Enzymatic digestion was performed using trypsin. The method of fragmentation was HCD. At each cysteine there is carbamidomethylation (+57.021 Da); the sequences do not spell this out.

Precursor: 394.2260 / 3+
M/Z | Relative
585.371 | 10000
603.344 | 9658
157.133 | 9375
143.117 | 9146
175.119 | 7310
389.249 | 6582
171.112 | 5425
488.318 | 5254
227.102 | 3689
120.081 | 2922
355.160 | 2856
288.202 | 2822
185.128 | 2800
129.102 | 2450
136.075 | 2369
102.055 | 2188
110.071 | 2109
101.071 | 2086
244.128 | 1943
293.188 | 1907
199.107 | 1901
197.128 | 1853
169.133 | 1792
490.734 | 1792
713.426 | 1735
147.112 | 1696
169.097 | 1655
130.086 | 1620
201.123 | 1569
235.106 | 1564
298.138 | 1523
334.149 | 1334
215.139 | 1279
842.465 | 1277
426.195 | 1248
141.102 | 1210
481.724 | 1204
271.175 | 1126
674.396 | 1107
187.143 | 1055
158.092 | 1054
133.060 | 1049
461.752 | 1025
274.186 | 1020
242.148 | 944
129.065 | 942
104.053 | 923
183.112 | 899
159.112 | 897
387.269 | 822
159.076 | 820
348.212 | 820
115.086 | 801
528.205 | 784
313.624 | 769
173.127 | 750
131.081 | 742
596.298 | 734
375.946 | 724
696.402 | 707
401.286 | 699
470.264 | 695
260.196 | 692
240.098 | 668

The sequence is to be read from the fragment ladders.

Precursor record: m/z 394.2260 | charge 3+ | neutral mass 1179.656 Da.

From the C-terminus, the y series, with water plus one proton (19.018) as its origin:
y1 175.119: +156.101 = R
y2 288.202: +113.083 = L/I
y3 389.249: +101.047 = T
y4 488.318: +99.069 = V
y5 585.371: +97.053 = P
y6 713.426: +128.055 = Q
y7 842.465: +129.039 = E
Last y ion to MH+: 338.20 = an unassigned stretch

Here is the b series, read from the N-terminus and starting from a proton (1.007):
b2 171.112: +170.105 = possibly A + V, or G + L/I
b3 242.148: +71.036 = A
b 596.298: +354.150 = an unassigned stretch

Joining the ladders at b 242.148 and y 842.465: 97.06 = P

Sequence with mass gaps: {170.105}APEQPVTLR. L is written for L/I.

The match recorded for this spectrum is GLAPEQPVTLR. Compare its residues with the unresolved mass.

170.105 Da is GL, whose residues add up to 170.106.
The peptide's calculated mass is 1179.661 Da.

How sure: 0.99
Matched peaks:
101.071  imm Q
102.055  imm E
141.102  int. AP-CO
143.117  a2
157.133  int. LA-CO
158.092  y1-NH3
169.097  int. AP
169.133  int. PV-CO
171.112  b2
173.127  int. VT-CO
175.119  y1
183.112  int. VT-H2O
185.128  int. LA
187.143  int. TL-CO
197.128  int. PV
199.107  int. PE-CO
201.123  int. VT
215.139  int. TL
227.102  int. PE
242.148  b3
271.175  y2-NH3
288.202  y2
293.188  y5++
298.138  int. APE
348.212  y6-H2O++
355.160  int. PEQ
389.249  y3
426.195  int. APEQ
461.752  y8-NH3++
470.264  y8++
488.318  y4
585.371  y5
596.298  b6
696.402  y6-NH3
713.426  y6
842.465  y7